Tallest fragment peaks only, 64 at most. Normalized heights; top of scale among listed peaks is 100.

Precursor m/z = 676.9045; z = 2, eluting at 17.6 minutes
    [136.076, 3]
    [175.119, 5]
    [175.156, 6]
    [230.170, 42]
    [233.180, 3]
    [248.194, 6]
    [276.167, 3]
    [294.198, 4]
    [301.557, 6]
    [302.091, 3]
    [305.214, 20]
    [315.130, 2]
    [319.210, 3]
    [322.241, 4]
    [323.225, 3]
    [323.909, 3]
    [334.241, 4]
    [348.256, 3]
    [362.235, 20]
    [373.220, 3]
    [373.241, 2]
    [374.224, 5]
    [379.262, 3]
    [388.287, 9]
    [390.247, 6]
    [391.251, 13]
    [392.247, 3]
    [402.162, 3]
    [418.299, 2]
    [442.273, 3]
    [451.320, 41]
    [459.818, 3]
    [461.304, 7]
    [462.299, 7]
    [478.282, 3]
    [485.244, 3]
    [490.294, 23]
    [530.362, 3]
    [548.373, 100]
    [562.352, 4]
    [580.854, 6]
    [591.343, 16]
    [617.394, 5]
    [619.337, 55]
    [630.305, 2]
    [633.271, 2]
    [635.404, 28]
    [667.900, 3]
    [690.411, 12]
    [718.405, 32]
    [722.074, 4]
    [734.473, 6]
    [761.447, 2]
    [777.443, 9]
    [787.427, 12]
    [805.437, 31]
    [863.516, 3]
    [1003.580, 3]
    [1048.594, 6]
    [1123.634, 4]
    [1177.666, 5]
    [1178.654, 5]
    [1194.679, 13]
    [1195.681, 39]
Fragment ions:
548.373 → y2
619.337 → b3
451.320 → y1
718.405 → b4
805.437 → b5
635.404 → y3
490.294 → b2
362.235 → b1
305.214 → whole tag
591.343 → a3
787.427 → b5-H2O
690.411 → a4
777.443 → a5
462.299 → a2
734.473 → y4
617.394 → y3-H2O
334.241 → a1
863.516 → y5
667.900 → parent-H2O 2+
530.362 → y2-H2O
Match: (+304.21)-GQEVSPK(+304.21) [99%]
Formula: C47[13C]14H103N11[15N]4O18 | Theoretical neutral mass: 1351.7957 Da | Precursor error: -0.9 ppm | Explained intensity: 62% | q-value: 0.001 | From protein: Ubiquitin carboxyl-terminal hydrolase isozyme L1 (Uchl1, Q00981) | Location: 72-78 | Species: Rattus norvegicus | Measured neutral mass: 1351.794 Da | Order taken from the database: none

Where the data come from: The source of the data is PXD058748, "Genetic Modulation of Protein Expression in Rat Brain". The sample derives from Rattus norvegicus. Recorded for this sample: material: whole brain. Cleaved with trypsin. Instrument used: Orbitrap Fusion. Fragmentation used: HCD.